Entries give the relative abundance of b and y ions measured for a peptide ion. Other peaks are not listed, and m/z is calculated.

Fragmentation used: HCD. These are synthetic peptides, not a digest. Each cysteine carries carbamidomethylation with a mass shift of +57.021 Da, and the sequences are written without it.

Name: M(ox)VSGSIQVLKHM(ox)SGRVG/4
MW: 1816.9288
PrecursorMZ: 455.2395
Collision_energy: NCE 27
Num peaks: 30
175.108 2 y2
247.111 14 b2
311.652 2 y6(2+)
334.143 3 b3
334.183 3 y9(3+)
367.206 5 y10(3+)
380.182 24 y7(2+)
388.230 4 y4
391.165 3 b4
409.892 7 y11(3+)
444.229 22 y8(2+)
447.587 6 y12(3+)
475.262 13 y5
476.598 8 y13(3+)
478.197 23 b5
495.605 6 y14(3+)
500.771 63 y9(2+)
524.616 43 y15(3+)
550.306 100 y10(2+)
581.640 4 b16(3+)
591.281 5 b6
614.335 46 y11(2+)
622.298 7 y6
670.877 5 y12(2+)
714.393 3 y13(2+)
719.339 4 b7
742.904 5 y14(2+)
759.357 13 y7
786.420 3 y15(2+)
887.452 3 y8

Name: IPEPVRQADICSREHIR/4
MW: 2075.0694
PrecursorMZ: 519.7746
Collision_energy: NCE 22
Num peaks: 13
175.119 2 y1
211.144 3 b2
340.187 2 b3
503.769 1 b9(2+)
514.264 6 y12(3+)
535.780 4 y8(2+)
579.637 21 y14(3+)
593.293 1 y9(2+)
596.965 1 b15(3+)
622.651 27 y15(3+)
634.660 1 b16(3+)
655.002 100 y16(3+)
820.468 2 b7

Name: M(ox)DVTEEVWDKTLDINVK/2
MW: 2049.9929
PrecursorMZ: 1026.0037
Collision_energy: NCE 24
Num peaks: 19
263.070 18 b2
360.224 42 y3
362.138 45 b3
473.308 100 y4
588.335 15 y5
721.271 29 b6
789.853 19 b13(2+)
802.467 25 y7
820.339 42 b7
894.973 61 y15(2+)
930.562 31 y8
952.951 39 b16(2+)
1045.589 25 y9
1121.446 22 b9
1231.668 53 y10
1330.737 18 y11
1459.779 19 y12
1578.699 51 b13
1689.869 20 y14

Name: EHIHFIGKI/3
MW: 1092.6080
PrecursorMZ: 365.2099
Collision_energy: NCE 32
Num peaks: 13
132.102 71 y1
259.130 7 b4(2+)
260.197 42 y2
267.109 87 b2
317.218 100 y3
357.719 28 y6(2+)
380.193 91 b3
430.302 39 y4
481.764 11 b8(2+)
517.252 36 b4
577.371 15 y5
664.320 21 b5
714.430 18 y6

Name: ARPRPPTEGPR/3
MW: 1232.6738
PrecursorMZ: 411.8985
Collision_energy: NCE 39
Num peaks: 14
175.119 48 y1
228.146 27 b2
241.153 9 b4(2+)
328.672 7 y6(2+)
329.193 42 y3
377.198 15 y7(2+)
453.251 18 b8(2+)
458.236 24 y4
481.762 44 b9(2+)
503.775 100 y9(2+)
530.288 7 b10(2+)
559.283 21 y5
656.336 32 y6
753.389 43 y7

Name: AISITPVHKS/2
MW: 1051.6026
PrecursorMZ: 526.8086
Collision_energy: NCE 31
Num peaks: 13
106.050 3 y1
185.128 40 b2
234.145 8 y2
272.160 17 b3
284.166 3 y5(2+)
334.690 8 y6(2+)
371.204 23 y3
434.748 20 y8(2+)
491.290 2 y9(2+)
567.325 48 y5
668.373 44 y6
781.457 12 y7
868.489 100 y8

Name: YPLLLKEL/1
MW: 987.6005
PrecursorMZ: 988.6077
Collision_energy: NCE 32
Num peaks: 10
261.123 40 b2
374.207 86 b3
389.239 49 y3
487.292 100 b4
502.324 20 y4
600.376 49 b5
615.408 14 y5
728.471 38 b6
825.544 12 y7
857.513 38 b7

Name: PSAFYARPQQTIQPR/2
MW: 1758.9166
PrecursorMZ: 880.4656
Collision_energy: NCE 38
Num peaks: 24
175.119 19 y1
185.092 21 b2
256.129 43 b3
272.172 26 y2
400.230 6 y3
403.198 20 b4
513.314 5 y4
562.320 6 y9(2+)
566.261 5 b5
573.788 8 b10(2+)
597.839 6 y10(2+)
614.362 8 y5
624.312 11 b11(2+)
637.298 5 b6
679.370 8 y11(2+)
742.421 10 y6
788.423 5 y13(2+)
793.399 20 b7
793.410 20 b14(2+)
831.939 7 y14(2+)
967.532 100 y8
1247.617 9 b11
1360.701 15 b12
1488.759 22 b13

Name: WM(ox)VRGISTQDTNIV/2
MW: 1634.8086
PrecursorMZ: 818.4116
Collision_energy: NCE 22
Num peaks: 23
231.170 4 y2
334.122 4 b2
345.213 2 y3
433.190 1 b3
446.261 2 y4
589.292 2 b4
595.785 4 b10(2+)
646.309 11 b11(2+)
646.313 11 b5
689.346 8 y6
703.330 66 b12(2+)
759.397 12 b6
759.872 100 b13(2+)
790.394 2 y7
846.429 4 b7
877.426 3 y8
947.477 3 b8
1075.535 7 b9
1190.562 5 b10
1203.633 1 y11
1291.610 5 b11
1302.701 3 y12
1405.653 6 b12